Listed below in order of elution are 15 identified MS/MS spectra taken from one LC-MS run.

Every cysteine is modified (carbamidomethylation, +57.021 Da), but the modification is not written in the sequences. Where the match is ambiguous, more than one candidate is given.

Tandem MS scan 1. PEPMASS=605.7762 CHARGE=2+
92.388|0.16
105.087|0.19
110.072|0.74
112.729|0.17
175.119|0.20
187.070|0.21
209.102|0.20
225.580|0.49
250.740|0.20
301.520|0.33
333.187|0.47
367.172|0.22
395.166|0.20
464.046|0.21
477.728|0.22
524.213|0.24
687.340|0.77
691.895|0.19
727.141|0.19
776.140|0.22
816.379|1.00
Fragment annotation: y1 175.119; y3 333.187; y7 687.340; y8 816.379; b2 187.070; b4 395.166; b5 524.213; a4 367.172; int(AH) 209.102; H immonium 110.072
Ranked matches:
#1 DAAHEAAPDGTR: 90%
Bond coverage: 5 of 11

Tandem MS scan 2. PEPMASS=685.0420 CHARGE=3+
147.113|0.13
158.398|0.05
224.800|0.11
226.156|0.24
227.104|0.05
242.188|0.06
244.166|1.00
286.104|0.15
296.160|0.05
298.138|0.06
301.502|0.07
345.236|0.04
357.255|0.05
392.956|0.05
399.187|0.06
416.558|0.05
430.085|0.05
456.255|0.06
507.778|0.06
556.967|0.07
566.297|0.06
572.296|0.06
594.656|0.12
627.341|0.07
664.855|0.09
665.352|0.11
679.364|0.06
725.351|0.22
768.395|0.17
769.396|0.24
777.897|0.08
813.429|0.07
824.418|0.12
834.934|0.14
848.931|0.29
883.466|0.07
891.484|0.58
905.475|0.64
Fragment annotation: y1 147.113; y2 244.166; y3 357.255; b4 456.255; b9^2+ 507.778; b10^2+ 572.296; b12^2+ 664.855; b14^2+ 777.897; b15^2+ 813.429; b16^2+ 848.931; b17^2+ 905.475; y2-H2O 226.156; b7-H2O 769.396; precursor-NH3^3+ 679.364; int(PE) 227.104; b12^2+ isotope 665.352
Ranked matches:
#1 RVAEETTRAEGKPEAALPK: 99%
Bond coverage: 9 of 18 | Protein: Elongation factor Ts (tsf, A0ABY6ICE8)

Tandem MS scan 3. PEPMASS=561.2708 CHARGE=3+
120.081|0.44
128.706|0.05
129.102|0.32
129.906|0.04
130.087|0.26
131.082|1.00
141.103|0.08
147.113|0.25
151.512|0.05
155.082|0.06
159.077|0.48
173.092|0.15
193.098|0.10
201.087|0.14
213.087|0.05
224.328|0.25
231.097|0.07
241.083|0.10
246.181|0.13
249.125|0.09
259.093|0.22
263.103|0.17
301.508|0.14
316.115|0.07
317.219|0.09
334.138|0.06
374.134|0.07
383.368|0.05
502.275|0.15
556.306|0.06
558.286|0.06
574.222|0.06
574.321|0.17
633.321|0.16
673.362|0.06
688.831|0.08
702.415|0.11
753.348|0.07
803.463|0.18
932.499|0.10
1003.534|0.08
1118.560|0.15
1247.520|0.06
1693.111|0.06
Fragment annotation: y1 147.113; y2 246.181; y3 317.219; y5 574.321; y6 702.415; y7 803.463; y8 932.499; y9 1003.534; y9^2+ 502.275; y10 1118.560; y11^2+ 633.321; b2 159.077; y1-H2O 129.102; y1-NH3 130.087; y5-H2O 556.306; a2 131.082; int(AE-CO) 173.092; int(AE) 201.087; int(ET-H2O) 213.087; int(ET) 231.097; int(EE-H2O) 241.083; int(EE) 259.093; int(FD) 263.103; int(DAE) 316.115; int(FDA) 334.138; F immonium 120.081
Ranked matches:
#1 SAEEFDAETKEQAVK: 99%
Bond coverage: 11 of 14

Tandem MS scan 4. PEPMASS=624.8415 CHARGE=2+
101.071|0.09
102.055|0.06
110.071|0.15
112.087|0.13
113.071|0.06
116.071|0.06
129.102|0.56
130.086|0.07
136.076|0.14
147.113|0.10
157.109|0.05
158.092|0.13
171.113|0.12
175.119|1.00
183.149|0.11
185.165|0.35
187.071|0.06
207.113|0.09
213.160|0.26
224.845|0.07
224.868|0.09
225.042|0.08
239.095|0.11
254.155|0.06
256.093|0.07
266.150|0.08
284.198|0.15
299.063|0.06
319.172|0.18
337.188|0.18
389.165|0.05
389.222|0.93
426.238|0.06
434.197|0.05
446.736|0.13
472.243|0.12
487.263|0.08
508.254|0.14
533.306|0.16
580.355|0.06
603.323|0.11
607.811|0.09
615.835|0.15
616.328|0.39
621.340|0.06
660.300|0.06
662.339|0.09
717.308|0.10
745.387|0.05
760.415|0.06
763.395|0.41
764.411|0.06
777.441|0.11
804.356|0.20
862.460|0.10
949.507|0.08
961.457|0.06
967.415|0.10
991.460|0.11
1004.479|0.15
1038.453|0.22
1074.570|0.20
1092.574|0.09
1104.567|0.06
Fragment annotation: y1 175.119; y4 508.254; y6 777.441; y6^2+ 389.222; y7^2+ 446.736; b4 472.243; b9 1074.570; y1-H2O 157.109; y1-NH3 158.092; y3-NH3 434.197; y6-NH3 760.415; y8-NH3 1004.479; precursor-H2O^2+ 615.835; precursor-NH3^2+ 616.328; E immonium 102.055; R-NH3 immonium 112.087
Ranked matches:
#1 KVEDLRGFER: 90%
Bond coverage: 4 of 9 | Protein: Cell wall synthesis protein Wag31 (OGH68_09060, A0ABY6I4E7)

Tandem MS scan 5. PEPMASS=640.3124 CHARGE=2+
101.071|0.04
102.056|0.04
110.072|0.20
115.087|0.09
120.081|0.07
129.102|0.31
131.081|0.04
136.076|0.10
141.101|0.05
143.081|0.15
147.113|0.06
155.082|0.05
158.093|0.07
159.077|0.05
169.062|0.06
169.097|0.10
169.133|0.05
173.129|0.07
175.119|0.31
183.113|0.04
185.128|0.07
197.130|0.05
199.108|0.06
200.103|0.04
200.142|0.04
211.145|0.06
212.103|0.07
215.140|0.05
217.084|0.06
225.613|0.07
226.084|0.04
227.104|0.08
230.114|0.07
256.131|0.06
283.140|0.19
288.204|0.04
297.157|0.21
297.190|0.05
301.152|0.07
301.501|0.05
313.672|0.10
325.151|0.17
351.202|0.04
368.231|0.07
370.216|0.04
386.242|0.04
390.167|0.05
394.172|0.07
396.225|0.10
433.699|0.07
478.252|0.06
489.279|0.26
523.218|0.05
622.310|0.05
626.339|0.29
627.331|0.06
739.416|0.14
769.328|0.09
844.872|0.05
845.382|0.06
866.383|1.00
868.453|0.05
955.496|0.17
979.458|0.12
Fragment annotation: y1 175.119; y6 769.328; y7 866.383; y7^2+ 433.699; y8 979.458; b2 143.081; b3 200.103; b4 301.152; y1-NH3 158.093; b4-H2O 283.140; b5-H2O 396.225; b7-H2O 622.310; a2 115.087; int(AGT-H2O) 212.103; int(AGT) 230.114; int(PEY) 390.167; E immonium 102.056; Y immonium 136.076
Ranked matches:
#1 AAGTLPEYAACR: 99%
Bond coverage: 6 of 11 | Protein: Putative epimerase (dnmU, O33707)

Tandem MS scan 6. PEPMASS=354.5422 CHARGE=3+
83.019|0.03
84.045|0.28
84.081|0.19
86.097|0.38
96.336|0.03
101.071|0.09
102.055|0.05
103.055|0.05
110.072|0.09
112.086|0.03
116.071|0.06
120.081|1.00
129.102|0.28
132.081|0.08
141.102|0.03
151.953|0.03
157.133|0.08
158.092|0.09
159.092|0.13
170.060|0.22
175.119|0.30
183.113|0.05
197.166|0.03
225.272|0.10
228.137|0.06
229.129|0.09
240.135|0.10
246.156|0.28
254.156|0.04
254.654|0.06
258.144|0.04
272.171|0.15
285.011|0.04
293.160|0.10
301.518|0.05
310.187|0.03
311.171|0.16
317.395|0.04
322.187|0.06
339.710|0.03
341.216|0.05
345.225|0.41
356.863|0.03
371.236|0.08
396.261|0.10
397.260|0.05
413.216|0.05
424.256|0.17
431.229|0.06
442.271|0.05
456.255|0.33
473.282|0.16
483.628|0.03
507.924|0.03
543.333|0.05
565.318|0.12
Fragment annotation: y1 175.119; y2 246.156; y3 345.225; y4 473.282; b2 258.144; b4 442.271; y1-NH3 158.092; y2-NH3 229.129; y4-NH3 456.255; b2-H2O 240.135; b3-H2O 311.171; b4-H2O 424.256; a1 102.055; E-H2O immonium 84.045; K-NH3 immonium 84.081; L/I immonium 86.097; Q immonium 101.071; R-NH3 immonium 112.086; F immonium 120.081
Ranked matches:
#1 EKALFQVAR: 99%
Bond coverage: 6 of 8 | Protein: Small ribosomal subunit protein uS4 (rpsD, A0ABY6I291)

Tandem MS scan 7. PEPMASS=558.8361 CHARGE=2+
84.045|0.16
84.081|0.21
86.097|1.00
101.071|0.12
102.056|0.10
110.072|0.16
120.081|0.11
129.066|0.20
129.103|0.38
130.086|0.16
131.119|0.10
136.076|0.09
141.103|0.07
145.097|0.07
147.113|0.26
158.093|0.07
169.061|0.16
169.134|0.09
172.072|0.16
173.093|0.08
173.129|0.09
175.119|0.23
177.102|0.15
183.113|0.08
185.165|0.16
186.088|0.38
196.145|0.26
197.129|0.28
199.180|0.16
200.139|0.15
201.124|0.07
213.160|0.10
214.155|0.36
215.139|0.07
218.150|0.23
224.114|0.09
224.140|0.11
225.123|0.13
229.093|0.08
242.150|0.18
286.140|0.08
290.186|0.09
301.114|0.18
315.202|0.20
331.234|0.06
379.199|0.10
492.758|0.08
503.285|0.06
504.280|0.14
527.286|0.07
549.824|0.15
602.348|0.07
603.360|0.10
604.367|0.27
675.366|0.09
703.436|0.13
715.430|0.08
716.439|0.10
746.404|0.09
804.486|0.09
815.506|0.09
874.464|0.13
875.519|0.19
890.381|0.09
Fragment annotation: y1 147.113; y2 218.150; y3 331.234; y6 604.367; y7 703.436; y8 804.486; y9 875.519; b2 242.150; y1-H2O 129.103; y1-NH3 130.086; y2-H2O 200.139; y2-NH3 201.124; b2-H2O 224.140; b2-NH3 225.123; a1 101.071; a2 214.155; Q-NH3 immonium 84.045; K-NH3 immonium 84.081; L/I immonium 86.097
Ranked matches:
#1 QIATVTTAIAK: 99%
Bond coverage: 7 of 10 | Protein: histidine kinase (OGH68_27195, A0ABY6IFS0)

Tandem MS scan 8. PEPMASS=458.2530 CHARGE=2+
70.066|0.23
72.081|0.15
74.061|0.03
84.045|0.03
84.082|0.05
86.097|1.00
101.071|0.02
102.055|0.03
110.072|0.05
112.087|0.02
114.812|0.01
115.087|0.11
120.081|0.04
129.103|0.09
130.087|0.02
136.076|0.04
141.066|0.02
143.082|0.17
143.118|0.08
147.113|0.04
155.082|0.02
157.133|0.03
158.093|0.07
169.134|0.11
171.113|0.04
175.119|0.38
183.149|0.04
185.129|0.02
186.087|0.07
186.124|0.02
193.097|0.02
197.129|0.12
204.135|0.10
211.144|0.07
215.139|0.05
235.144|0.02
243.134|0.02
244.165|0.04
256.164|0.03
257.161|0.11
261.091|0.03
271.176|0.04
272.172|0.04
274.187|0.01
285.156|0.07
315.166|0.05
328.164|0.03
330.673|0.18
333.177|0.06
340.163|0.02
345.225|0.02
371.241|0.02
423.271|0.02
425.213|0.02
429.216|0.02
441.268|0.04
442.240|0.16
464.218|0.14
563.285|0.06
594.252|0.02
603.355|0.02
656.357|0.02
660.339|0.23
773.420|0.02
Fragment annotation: y1 147.113; y2 204.135; y3 333.177; y4 464.218; y5 563.285; y6 660.339; y6^2+ 330.673; y7 773.420; b2 143.082; b3 256.164; y1-H2O 129.103; y1-NH3 130.087; y2-H2O 186.124; y3-H2O 315.166; a2 115.087; int(AL-CO) 157.133; int(PV-CO) 169.134; int(LP-CO) 183.149; int(AL) 185.129; int(PV) 197.129; int(LP) 211.144; int(ME) 261.091; P immonium 70.066; V immonium 72.081; E-H2O immonium 84.045; K-NH3 immonium 84.082; L/I immonium 86.097; E immonium 102.055
Ranked matches:
#1 AALPVMEGK: 99%
Bond coverage: 7 of 8 | Protein: NAD-dependent malic enzyme (OGH68_13455, A0ABY6I8T8)

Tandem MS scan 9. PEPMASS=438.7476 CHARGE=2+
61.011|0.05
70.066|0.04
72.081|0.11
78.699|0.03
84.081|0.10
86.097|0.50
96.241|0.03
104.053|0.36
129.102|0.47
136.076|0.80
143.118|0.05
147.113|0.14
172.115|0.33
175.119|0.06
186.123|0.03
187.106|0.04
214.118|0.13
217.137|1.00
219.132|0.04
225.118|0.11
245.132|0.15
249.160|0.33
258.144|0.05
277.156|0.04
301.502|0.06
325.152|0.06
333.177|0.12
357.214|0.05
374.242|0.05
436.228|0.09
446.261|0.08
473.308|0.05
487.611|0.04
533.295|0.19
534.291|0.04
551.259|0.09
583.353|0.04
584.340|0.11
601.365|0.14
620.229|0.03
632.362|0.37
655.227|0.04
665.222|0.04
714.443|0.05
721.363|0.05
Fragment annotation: y1 147.113; y3 333.177; y4 446.261; y5 533.295; y6 632.362; b2 245.132; y1-H2O 129.102; y2-H2O 258.144; a2 217.137; int(VS) 187.106; int(VSLG) 357.214; V immonium 72.081; K-NH3 immonium 84.081; L/I immonium 86.097; M immonium 104.053
Ranked matches:
#1 MIVSLGEK: 99%
Bond coverage: 5 of 7

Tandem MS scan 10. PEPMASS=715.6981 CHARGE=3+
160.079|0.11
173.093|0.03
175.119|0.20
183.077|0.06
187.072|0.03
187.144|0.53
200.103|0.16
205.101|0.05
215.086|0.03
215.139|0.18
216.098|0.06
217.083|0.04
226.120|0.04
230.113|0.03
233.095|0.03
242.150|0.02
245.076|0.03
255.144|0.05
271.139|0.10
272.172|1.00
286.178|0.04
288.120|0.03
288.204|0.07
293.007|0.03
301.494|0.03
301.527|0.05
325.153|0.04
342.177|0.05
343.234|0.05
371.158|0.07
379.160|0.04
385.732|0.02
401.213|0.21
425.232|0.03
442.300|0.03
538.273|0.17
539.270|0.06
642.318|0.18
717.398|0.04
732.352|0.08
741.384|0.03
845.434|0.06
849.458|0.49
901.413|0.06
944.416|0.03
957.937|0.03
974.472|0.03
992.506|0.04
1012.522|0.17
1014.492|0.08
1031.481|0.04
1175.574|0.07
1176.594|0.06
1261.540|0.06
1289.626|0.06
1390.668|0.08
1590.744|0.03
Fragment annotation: y1 175.119; y3 401.213; y4 538.273; y7 849.458; y7^2+ 425.232; y8 1012.522; y9 1175.574; y10 1289.626; y11 1390.668; b2 215.139; b3 286.178; a2 187.144; int(AQ) 200.103; int(TN) 216.098; int(QT) 230.113; int(AQA) 271.139; int(AQAA) 342.177; int(TNY) 379.160
Ranked matches:
#1 TIAQAAAQTNYYPTIHPER: 98%
Bond coverage: 10 of 18

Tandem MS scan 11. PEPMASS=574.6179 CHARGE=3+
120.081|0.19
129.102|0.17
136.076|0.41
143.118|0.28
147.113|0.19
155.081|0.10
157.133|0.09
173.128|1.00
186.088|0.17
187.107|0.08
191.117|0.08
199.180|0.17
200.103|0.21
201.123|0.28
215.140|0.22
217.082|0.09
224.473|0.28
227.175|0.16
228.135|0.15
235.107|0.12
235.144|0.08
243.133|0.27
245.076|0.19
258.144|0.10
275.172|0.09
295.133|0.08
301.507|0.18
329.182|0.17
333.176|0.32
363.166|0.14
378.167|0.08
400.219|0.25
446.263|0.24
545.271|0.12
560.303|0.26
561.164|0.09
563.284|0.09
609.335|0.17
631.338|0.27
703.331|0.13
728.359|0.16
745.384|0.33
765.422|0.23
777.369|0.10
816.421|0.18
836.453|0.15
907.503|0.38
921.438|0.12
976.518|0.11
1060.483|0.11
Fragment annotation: y1 147.113; y3 333.176; y4 446.263; y5 560.303; y6 631.338; y7 745.384; y8 816.421; y10 1060.483; b2 201.123; b3 329.182; b4 400.219; b5 563.284; y1-H2O 129.102; y2-H2O 258.144; y7-NH3 728.359; b5-H2O 545.271; a2 173.128; int(AN) 186.088; int(QA) 200.103; int(DE-CO) 217.082; int(VQ) 228.135; int(AY) 235.107; int(DE) 245.076; int(QAY) 363.166; int(YVD) 378.167; Y immonium 136.076
Ranked matches:
#1 TVQAYVDEANANLGEK: 99%
Bond coverage: 12 of 15 | Protein: Elongation factor Ts (tsf, A0ABY6ICE8)

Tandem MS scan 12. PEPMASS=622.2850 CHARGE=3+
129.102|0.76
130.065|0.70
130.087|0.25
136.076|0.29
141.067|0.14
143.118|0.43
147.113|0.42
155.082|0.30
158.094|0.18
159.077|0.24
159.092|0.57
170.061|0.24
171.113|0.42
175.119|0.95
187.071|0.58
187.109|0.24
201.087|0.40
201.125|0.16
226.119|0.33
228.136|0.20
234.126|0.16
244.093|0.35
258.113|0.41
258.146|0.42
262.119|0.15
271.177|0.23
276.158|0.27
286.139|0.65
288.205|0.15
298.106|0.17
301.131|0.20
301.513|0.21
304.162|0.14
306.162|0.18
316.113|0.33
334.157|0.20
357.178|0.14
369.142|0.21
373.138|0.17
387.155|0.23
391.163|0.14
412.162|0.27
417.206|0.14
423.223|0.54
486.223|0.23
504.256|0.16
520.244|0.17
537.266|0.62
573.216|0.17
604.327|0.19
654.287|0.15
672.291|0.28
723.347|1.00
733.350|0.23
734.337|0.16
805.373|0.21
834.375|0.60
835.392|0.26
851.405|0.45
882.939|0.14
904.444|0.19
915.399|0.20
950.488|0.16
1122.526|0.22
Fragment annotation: y1 147.113; y2 276.158; y3 423.223; y4 537.266; y5 723.347; y6 851.405; y9 1122.526; b2 171.113; b3 286.139; b4 357.178; b5 486.223; b7 672.291; y1-H2O 129.102; y1-NH3 130.087; y4-NH3 520.244; y6-NH3 834.375; y6-H2O^2+ 417.206; a2 143.118; a3 258.146; int(AD-CO) 159.077; int(AD) 187.071; int(AE) 201.087; int(VQ) 228.136; int(NF-CO) 234.126; int(AGD) 244.093; int(NF) 262.119; int(DAE-H2O) 298.106; int(WN) 301.131; int(DAE) 316.113; int(DAEG) 373.138; int(NFE) 391.163; W immonium 159.092
Ranked matches:
#1 VADAEGEAGDVQWNFEK: 99%
Bond coverage: 12 of 16 | Protein: Glutathione peroxidase (OGH68_04580, A0ABY6I1F9)

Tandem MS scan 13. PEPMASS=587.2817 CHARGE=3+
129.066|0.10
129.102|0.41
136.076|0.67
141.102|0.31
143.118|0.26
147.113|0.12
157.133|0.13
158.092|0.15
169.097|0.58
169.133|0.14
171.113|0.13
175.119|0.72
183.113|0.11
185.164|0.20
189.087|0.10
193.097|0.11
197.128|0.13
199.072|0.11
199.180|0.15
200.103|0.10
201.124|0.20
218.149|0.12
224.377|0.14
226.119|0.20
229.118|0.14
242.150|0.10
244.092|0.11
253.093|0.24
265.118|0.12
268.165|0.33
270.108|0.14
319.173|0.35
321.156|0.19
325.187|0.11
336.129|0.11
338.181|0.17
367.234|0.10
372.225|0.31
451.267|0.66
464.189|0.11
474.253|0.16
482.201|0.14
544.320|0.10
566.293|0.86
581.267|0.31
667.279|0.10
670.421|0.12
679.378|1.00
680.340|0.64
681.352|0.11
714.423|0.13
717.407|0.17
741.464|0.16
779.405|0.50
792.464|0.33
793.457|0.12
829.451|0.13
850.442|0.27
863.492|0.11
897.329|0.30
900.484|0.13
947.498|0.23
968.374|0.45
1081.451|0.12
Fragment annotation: y1 175.119; y2 338.181; y3 451.267; y4 566.293; y5 679.378; y6 792.464; y7 863.492; b2 253.093; b4 482.201; b6 667.279; b8 897.329; b9 968.374; b10 1081.451; y1-NH3 158.092; y2-NH3 321.156; b3-H2O 336.129; b4-H2O 464.189; int(LD-CO) 201.124; int(LD) 229.118; int(QD) 244.092; Y immonium 136.076
Ranked matches:
#1 DHTQGQDDALLDIYR: 99%
Bond coverage: 10 of 14 | Protein: DNA-directed RNA polymerase subunit beta (rpoB, A0ABY6IC83)

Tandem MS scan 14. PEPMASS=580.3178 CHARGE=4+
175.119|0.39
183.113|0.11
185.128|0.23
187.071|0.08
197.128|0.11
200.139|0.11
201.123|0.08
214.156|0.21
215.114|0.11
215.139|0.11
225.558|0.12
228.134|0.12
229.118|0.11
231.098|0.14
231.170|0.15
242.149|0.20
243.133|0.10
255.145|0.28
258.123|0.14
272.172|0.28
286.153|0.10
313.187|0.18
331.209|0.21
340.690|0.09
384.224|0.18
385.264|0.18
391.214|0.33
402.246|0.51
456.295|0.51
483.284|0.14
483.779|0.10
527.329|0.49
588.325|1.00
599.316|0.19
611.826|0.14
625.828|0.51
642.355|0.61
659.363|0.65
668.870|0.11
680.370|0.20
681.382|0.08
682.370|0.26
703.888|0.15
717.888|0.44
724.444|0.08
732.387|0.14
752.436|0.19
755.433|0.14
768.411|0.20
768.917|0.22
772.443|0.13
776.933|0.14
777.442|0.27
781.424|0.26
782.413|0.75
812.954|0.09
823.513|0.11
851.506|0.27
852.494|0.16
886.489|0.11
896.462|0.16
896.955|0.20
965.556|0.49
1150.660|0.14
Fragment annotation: y1 175.119; y2 272.172; y4 456.295; y5 527.329; y6 642.355; y7 755.433; y11^2+ 599.316; b11^2+ 625.828; b12^2+ 682.370; b13^2+ 717.888; b14^2+ 782.413; b16^2+ 896.462; y2-NH3 255.145
Ranked matches:
#1 LPVDRRPTGEEIAELDAALPR: 99%
Bond coverage: 10 of 20

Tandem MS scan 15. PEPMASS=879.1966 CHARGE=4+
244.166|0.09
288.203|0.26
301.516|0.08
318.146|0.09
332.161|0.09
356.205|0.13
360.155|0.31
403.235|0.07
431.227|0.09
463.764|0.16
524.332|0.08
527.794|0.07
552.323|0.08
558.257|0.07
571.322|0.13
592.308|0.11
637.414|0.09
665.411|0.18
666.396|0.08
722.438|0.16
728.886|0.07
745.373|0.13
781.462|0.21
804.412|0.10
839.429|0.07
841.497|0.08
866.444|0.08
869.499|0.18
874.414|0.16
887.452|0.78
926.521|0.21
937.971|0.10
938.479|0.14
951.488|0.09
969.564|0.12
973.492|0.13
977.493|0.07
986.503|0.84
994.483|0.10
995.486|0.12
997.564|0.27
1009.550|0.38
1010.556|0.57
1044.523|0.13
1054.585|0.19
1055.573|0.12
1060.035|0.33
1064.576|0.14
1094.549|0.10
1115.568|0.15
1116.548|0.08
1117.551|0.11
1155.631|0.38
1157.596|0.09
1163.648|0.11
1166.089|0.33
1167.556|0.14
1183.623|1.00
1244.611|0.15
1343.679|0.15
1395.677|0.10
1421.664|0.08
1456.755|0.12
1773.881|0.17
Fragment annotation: y2 244.166; y6 745.373; y7 874.414; y8 973.492; y9 1044.523; y10 1115.568; y11 1244.611; y12 1343.679; y13 1456.755; y13^2+ 728.886; y16 1773.881; y16^2+ 887.452; y17^2+ 937.971; y18^2+ 986.503; y19^2+ 1060.035; y20^2+ 1117.551; y21^2+ 1166.089; b4 356.205; b6 552.323; b7 665.411; b8 722.438; b9 869.499; b10 926.521; b10^2+ 463.764; b11 997.564; b12 1054.585; b12^2+ 527.794; b13 1183.623; b13^2+ 592.308; b15 1395.677; y18-H2O^2+ 977.493; a6 524.332; a7 637.414; a11 969.564; a13 1155.631; int(PGY) 318.146; int(PDF) 360.155; int(PGYI) 431.227; int(PDFPT) 558.257; int(PVIGFG) 571.322; y17^2+ isotope 938.479
Ranked matches:
#1 AAGRPVIGFGAGEPDFPTPGYIVEAAVEACRNPK: 99%
Bond coverage: 23 of 33

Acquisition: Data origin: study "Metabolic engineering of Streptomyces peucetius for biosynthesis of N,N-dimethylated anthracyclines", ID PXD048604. The analysed material came from Streptomyces peucetius subsp. caesius. Proteins were cut into peptides with trypsin. The spectra come from Q Exactive HF, and fragmentation was by HCD.